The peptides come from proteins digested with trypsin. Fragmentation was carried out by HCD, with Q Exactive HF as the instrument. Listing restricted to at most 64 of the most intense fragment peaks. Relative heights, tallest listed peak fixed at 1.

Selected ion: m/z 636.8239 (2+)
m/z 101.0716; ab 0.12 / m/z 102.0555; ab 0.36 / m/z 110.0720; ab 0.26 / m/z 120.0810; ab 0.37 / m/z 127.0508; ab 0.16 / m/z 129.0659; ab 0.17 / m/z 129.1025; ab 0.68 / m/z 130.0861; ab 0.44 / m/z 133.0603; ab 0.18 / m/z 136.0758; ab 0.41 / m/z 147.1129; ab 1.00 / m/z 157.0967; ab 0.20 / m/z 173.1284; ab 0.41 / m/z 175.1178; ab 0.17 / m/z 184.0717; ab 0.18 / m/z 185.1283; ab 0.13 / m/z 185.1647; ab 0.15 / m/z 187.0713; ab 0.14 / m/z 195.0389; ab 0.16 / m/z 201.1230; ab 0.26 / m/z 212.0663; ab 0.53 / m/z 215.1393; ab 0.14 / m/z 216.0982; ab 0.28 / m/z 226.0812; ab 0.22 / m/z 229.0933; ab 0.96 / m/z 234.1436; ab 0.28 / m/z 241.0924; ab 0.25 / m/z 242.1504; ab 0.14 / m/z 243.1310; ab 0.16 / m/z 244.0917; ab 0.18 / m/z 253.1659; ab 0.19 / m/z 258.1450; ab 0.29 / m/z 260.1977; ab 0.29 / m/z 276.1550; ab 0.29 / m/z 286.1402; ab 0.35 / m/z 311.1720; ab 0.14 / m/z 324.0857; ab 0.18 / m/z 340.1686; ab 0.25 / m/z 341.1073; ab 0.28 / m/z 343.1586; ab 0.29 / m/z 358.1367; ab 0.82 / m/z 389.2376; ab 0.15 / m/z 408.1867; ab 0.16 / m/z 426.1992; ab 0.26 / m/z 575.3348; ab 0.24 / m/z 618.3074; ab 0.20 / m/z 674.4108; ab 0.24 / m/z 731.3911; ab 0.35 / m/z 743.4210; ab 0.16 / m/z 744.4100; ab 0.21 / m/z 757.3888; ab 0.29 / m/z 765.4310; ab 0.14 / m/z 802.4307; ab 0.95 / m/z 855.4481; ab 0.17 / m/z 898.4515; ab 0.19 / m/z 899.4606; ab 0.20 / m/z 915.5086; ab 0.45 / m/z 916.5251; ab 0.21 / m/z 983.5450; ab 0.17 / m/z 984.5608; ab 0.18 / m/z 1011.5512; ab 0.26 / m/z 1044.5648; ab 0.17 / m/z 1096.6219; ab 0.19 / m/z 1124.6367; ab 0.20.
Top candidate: NNEIAINDIEK (very high)
PTMs: none | Calculated monoisotopic mass: 1271.6357 Da | Precursor error: -2.0 ppm | Matched intensity: 45% | Bonds covered: 8 of 10
Fragment assignments:
m/z 101.0716; ab 0.12; label ? / m/z 102.0555; ab 0.36; label imm E / m/z 110.0720; ab 0.26; label ? / m/z 120.0810; ab 0.37; label ? / m/z 127.0508; ab 0.16; label ? / m/z 129.0659; ab 0.17; label ? / m/z 129.1025; ab 0.68; label y1-H2O / m/z 130.0861; ab 0.44; label y1-NH3 / m/z 133.0603; ab 0.18; label ? / m/z 136.0758; ab 0.41; label ? / m/z 147.1129; ab 1.00; label y1 / m/z 157.0967; ab 0.20; label ? / m/z 173.1284; ab 0.41; label ? / m/z 175.1178; ab 0.17; label ? / m/z 184.0717; ab 0.18; label ? / m/z 185.1283; ab 0.13; label ? / m/z 185.1647; ab 0.15; label ? / m/z 187.0713; ab 0.14; label ? / m/z 195.0389; ab 0.16; label ? / m/z 201.1230; ab 0.26; label ? / m/z 212.0663; ab 0.53; label b2-NH3 / m/z 215.1393; ab 0.14; label ? / m/z 216.0982; ab 0.28; label ? / m/z 226.0812; ab 0.22; label ? / m/z 229.0933; ab 0.96; label b2 / m/z 234.1436; ab 0.28; label ? / m/z 241.0924; ab 0.25; label ? / m/z 242.1504; ab 0.14; label ? / m/z 243.1310; ab 0.16; label ? / m/z 244.0917; ab 0.18; label ? / m/z 253.1659; ab 0.19; label ? / m/z 258.1450; ab 0.29; label y2-H2O / m/z 260.1977; ab 0.29; label ? / m/z 276.1550; ab 0.29; label y2 / m/z 286.1402; ab 0.35; label ? / m/z 311.1720; ab 0.14; label ? / m/z 324.0857; ab 0.18; label ? / m/z 340.1686; ab 0.25; label ? / m/z 341.1073; ab 0.28; label b3-NH3 / m/z 343.1586; ab 0.29; label internal IND / m/z 358.1367; ab 0.82; label b3 / m/z 389.2376; ab 0.15; label y3 / m/z 408.1867; ab 0.16; label ? / m/z 426.1992; ab 0.26; label ? / m/z 575.3348; ab 0.24; label ? / m/z 618.3074; ab 0.20; label y5 / m/z 674.4108; ab 0.24; label ? / m/z 731.3911; ab 0.35; label y6 / m/z 743.4210; ab 0.16; label ? / m/z 744.4100; ab 0.21; label ? / m/z 757.3888; ab 0.29; label ? / m/z 765.4310; ab 0.14; label ? / m/z 802.4307; ab 0.95; label y7 / m/z 855.4481; ab 0.17; label ? / m/z 898.4515; ab 0.19; label ? / m/z 899.4606; ab 0.20; label ? / m/z 915.5086; ab 0.45; label y8 / m/z 916.5251; ab 0.21; label ? / m/z 983.5450; ab 0.17; label ? / m/z 984.5608; ab 0.18; label ? / m/z 1011.5512; ab 0.26; label ? / m/z 1044.5648; ab 0.17; label y9 / m/z 1096.6219; ab 0.19; label ? / m/z 1124.6367; ab 0.20; label ?.